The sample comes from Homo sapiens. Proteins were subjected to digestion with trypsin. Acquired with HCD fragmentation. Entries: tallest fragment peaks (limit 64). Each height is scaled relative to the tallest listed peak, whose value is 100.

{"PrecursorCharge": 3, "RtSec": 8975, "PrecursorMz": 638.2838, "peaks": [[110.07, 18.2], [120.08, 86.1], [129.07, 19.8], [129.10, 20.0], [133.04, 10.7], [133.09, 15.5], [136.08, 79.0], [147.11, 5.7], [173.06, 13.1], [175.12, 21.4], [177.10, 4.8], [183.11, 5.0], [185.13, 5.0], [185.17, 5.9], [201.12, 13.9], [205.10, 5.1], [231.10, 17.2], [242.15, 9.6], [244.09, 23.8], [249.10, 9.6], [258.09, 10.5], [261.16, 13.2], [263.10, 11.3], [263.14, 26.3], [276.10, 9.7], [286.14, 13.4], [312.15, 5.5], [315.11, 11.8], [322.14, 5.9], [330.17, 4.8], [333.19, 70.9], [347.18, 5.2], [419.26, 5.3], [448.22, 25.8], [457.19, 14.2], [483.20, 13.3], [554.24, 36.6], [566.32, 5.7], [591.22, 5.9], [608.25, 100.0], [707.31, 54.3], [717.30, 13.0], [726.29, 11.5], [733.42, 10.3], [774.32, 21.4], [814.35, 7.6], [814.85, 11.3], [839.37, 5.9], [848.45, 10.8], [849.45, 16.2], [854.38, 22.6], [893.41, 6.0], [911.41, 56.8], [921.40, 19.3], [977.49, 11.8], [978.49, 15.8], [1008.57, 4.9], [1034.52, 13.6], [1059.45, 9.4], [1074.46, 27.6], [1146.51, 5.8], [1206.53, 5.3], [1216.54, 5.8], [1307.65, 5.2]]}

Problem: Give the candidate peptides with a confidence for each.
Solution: GDIPPGC[+57.0215]AAYGFVC[+57.0215]DGTR, probability 99%

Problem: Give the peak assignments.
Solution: 120.08 immonium F | 133.04 immonium C(cam) | 136.08 immonium Y | 173.06 b2 | 175.12 y1 | 177.10 internal GF-CO | 205.10 internal GF | 286.14 b3 | 315.11 internal PGC[+57.0215] | 333.19 y3 | 448.22 y4 | 457.19 internal PGC[+57.0215]AA | 483.20 internal PPGC[+57.0215]A | 554.24 internal PPGC[+57.0215]AA | 591.22 y5-NH3 | 608.25 y5 | 707.31 y6 | 717.30 y13^2 | 814.35 y15^2 | 814.85 y15^2 M+1 | 839.37 b9 | 854.38 y7 | 911.41 y8 | 1059.45 b11 | 1074.46 y9 | 1206.53 b12 | 1216.54 y11

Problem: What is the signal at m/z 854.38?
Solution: What appears at m/z 854.38 is y7, namely the last 7 residues (FVCDGTR), charge 1+.

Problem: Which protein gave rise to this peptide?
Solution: Host cell factor 1 (HCFC1, P51610), residues 76 to 93.

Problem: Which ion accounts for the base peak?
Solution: For m/z 608.25, the assignment is y5: the last 5 residues (CDGTR), charge 1+.